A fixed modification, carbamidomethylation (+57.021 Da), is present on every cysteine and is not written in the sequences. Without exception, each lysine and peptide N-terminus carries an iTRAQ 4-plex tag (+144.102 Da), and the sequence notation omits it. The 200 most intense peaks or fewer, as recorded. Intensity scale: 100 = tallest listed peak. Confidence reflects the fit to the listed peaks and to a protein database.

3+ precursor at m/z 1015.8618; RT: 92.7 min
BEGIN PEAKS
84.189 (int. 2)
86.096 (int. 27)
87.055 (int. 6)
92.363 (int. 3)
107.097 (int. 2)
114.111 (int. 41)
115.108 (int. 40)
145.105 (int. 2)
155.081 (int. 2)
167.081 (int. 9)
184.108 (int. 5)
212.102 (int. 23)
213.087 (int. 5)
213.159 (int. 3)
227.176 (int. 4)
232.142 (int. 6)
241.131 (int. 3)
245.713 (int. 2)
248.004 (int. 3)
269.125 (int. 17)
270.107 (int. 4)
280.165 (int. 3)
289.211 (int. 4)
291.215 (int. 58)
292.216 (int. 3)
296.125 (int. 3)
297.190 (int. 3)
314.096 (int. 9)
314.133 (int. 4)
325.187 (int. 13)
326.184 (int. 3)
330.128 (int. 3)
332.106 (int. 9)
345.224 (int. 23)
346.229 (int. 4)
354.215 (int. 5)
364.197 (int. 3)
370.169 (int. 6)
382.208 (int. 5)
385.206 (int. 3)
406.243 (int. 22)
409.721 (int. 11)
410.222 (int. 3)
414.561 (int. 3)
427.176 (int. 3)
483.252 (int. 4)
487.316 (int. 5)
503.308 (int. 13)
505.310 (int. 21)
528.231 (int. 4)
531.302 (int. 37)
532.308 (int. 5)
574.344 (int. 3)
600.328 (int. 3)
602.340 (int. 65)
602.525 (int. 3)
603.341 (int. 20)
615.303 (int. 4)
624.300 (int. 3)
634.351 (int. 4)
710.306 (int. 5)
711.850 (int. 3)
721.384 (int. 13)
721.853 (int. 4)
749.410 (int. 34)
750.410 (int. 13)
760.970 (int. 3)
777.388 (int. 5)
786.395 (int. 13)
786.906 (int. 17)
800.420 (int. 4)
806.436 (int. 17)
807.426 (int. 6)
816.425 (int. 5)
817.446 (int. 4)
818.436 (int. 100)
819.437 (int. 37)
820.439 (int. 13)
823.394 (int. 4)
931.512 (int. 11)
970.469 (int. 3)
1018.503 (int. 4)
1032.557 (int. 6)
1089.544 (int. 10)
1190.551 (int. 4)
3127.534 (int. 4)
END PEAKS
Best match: SIWAFGPDATGPNILVDDTLPSEVDK (0.99)
Mods: only the fixed ones | Formula: C132[13C]6H213N31[15N]2O44 | Mass error: +1.6 ppm | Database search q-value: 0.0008 | Neutral mass: 3044.564 Da | Stretches of unproven order: P7-D8, T10-D18
Identified fragments: 291.215 -> y1, 406.243 -> y2, 505.310 -> y3, 634.351 -> y4, 721.384 -> y5, 818.436 -> y6, 409.721 -> y6 2+, 931.512 -> y7, 1032.557 -> y8, 232.142 -> b1, 345.224 -> b2, 531.302 -> b3, 602.340 -> b4, 749.410 -> b5, 806.436 -> b6, 1018.503 -> b8, 1089.544 -> b9, 800.420 -> y6-H2O, 503.308 -> a3, 574.344 -> a4, 155.081 -> int GP, 184.108 -> int PN-CO, 212.102 -> int PN, 213.087 -> int PD, 213.159 -> int LV, 227.176 -> int IL, 269.125 -> int GPN, 270.107 -> int GPD, 296.125 -> int PSE-H2O, 314.096 -> int DDT-H2O, 314.133 -> int PSE, 325.187 -> int PNI, 330.128 -> int VDD, 332.106 -> int DDT, 370.169 -> int TGPN, 382.208 -> int GPNI, 528.231 -> int PSEVD, 86.096 -> imm(L/I), 87.055 -> imm(N), 114.111 -> reporter ion, 115.108 -> reporter ion, 292.216 -> y1 iso1, 346.229 -> b2 iso1, 410.222 -> y6 2+ iso1, 532.308 -> b3 iso1, 603.341 -> b4 iso1, 750.410 -> b5 iso1, 819.437 -> y6 iso1, 820.439 -> y6 iso2

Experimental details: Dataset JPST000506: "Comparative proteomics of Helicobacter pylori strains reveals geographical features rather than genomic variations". The sample: organism: Helicobacter pylori. Digestion protease: trypsin.